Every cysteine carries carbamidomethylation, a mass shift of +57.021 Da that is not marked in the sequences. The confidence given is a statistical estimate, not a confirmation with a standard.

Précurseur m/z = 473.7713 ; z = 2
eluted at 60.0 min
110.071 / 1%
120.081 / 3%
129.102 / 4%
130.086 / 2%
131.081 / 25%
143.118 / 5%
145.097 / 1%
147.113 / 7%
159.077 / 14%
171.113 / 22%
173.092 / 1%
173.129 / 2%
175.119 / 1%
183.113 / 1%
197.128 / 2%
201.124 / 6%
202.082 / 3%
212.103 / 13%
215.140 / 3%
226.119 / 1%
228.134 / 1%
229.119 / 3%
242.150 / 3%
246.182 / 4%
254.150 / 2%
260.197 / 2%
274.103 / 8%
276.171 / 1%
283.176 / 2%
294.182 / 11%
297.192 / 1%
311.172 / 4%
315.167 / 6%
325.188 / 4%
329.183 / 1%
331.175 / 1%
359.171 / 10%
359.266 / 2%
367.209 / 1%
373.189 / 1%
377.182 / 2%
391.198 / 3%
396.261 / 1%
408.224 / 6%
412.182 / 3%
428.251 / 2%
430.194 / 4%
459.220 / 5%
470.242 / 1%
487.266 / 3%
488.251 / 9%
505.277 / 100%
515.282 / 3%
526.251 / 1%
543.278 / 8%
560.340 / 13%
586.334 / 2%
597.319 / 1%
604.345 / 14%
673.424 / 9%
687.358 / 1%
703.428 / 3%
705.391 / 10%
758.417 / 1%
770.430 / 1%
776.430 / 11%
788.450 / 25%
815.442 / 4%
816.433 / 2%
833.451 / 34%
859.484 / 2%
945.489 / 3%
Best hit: LGATVPNFK
Estimated confidence: very strong, 99%
PTMs: none
Monoisotopic mass: 945.5284 Da
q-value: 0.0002
Precursor neutral mass: 945.528 Da
Order not fixed by the main ion series: none
Assigned peaks: 147.113 [y1], 294.182 [y2], 408.224 [y3], 505.277 [y4], 604.345 [y5], 705.391 [y6], 776.430 [y7], 833.451 [y8], 171.113 [b2], 242.150 [b3], 129.102 [y1-H2O], 130.086 [y1-NH3], 276.171 [y2-H2O], 391.198 [y3-NH3], 487.266 [y4-H2O], 488.251 [y4-NH3], 758.417 [y7-H2O], 815.442 [y8-H2O], 325.188 [b4-H2O], 143.118 [a2], 145.097 [AT-CO internal], 173.092 [AT internal], 173.129 [TV-CO internal], 183.113 [TV-H2O internal], 197.128 [VP internal], 201.124 [TV internal], 212.103 [PN internal], 311.172 [VPN internal], 329.183 [GATV internal], 359.171 [PNF internal], 120.081 [immonium F]

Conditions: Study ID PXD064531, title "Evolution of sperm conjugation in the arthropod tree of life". Experimental condition: organism: Cuerna striata; material: spermatostyles (pooled from several males); extract: SDS-PAGE gel slice, in-gel tryptic digest; fraction: gel slice 3. The enzyme used for digestion was trypsin. Spectra from Orbitrap Fusion Lumos.